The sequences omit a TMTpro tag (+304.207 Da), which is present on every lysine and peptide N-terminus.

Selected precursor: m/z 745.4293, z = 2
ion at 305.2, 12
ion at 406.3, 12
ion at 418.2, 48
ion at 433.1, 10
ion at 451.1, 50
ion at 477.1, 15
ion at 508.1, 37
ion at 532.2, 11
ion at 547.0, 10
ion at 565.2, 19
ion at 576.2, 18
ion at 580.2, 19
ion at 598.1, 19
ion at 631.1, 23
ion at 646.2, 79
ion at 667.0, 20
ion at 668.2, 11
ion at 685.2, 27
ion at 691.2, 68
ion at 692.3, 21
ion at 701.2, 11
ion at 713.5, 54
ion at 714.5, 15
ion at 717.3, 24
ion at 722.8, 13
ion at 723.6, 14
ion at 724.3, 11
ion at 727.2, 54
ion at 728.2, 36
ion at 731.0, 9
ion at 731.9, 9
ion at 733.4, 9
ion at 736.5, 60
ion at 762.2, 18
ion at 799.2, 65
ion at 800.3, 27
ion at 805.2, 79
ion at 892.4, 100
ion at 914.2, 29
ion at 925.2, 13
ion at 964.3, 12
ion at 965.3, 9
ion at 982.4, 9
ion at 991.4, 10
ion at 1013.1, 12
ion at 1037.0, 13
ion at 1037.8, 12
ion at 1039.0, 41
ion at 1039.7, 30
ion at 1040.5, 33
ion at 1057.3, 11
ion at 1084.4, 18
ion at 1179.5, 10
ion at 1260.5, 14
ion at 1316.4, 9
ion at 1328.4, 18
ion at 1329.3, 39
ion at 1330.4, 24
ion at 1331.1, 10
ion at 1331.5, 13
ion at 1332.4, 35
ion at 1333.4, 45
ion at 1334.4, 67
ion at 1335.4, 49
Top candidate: TAVDAYNK (confidence 0.99)
Mods: only the fixed ones
Precursor mass error: +0.5 ppm
Bond coverage: 7 of 7
Observed mass: 1488.844 Da
Termini: one end was not made by the enzyme
Peak labels:
406.3  b1
433.1  y1-H2O
451.1  y1
477.1  b2
565.2  y2
576.2  b3
691.2  b4
692.3  b4 isotope
736.5  precursor-H2O++
762.2  b5
799.2  y4
800.3  y4 isotope
914.2  y5
925.2  b6
1084.4  y7

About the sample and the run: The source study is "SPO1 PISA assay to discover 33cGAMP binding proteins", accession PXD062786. Species sampled: Bacillus phage SPO1. Experimental condition: material: phage-infected cell lysate; extract: soluble protein after heat treatment (PISA); multiplexed conditions: buffer control, 3′3′-cGAMP 200 µM, 3′3′-cGG 200 µM; heat gradient 48–58 °C. Digestion was done with trypsin. Setup: Orbitrap Eclipse, CID. Fragment m/z values are accurate only to about 0.5.